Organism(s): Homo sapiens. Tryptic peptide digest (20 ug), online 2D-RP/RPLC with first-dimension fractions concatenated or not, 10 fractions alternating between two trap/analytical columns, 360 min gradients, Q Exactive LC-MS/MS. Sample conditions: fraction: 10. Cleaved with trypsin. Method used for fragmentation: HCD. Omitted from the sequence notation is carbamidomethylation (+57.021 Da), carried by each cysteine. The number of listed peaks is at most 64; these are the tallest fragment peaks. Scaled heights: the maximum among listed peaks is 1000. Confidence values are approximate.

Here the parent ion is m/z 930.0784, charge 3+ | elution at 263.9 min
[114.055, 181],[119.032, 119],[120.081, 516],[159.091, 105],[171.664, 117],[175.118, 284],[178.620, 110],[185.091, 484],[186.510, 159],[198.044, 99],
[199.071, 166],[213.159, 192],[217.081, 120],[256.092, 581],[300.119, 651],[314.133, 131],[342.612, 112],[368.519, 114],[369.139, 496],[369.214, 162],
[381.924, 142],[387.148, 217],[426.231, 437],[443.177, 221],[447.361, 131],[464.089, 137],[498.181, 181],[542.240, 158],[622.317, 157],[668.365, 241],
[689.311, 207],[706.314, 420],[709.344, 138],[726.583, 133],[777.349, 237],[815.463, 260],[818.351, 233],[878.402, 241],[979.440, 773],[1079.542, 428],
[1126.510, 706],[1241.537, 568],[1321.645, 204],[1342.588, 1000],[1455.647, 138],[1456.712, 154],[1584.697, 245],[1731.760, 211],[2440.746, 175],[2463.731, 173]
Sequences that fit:
#1 [Acetyl]-AADSEPESEVFEITDFTTASEWER 99%
Modifications: acetylation on the N-terminus; Molecular formula: C121H174N28O48; Theoretical neutral mass: 2787.2035 Da; Mass error: +3.5 ppm; Matched intensity: 64%; Bond coverage: 15 of 23; Source protein: Rab3 GTPase-activating protein catalytic subunit (RAB3GAP1, Q15042); Neutral mass: 2787.213 Da; Order not shown by the fragments: E5-V10, S20-E23
Ion assignments:
[114.055, 181] (b1),[119.032, 119] (?),[120.081, 516] (immonium F),[159.091, 105] (immonium W),[171.664, 117] (?),[175.118, 284] (y1),[178.620, 110] (?),[185.091, 484] (b2),[186.510, 159] (?),[198.044, 99] (?),
[199.071, 166] (int(SE-H2O)),[213.159, 192] (?),[217.081, 120] (int(SE)),[256.092, 581] (?),[300.119, 651] (b3),[314.133, 131] (int(SEP)),[342.612, 112] (?),[368.519, 114] (?),[369.139, 496] (b4-H2O),[369.214, 162] (?),
[381.924, 142] (?),[387.148, 217] (b4),[426.231, 437] (?),[443.177, 221] (int(SEPE)),[447.361, 131] (?),[464.089, 137] (?),[498.181, 181] (b5-H2O),[542.240, 158] (int(PESEV)),[622.317, 157] (?),[668.365, 241] (?),
[689.311, 207] (int(PESEVF)),[706.314, 420] (y5),[709.344, 138] (?),[726.583, 133] (?),[777.349, 237] (y6),[815.463, 260] (?),[818.351, 233] (?),[878.402, 241] (y7),[979.440, 773] (y8),[1079.542, 428] (?),
[1126.510, 706] (y9),[1241.537, 568] (y10),[1321.645, 204] (?),[1342.588, 1000] (y11),[1455.647, 138] (y12),[1456.712, 154] (?),[1584.697, 245] (y13),[1731.760, 211] (y14),[2440.746, 175] (?),[2463.731, 173] (?)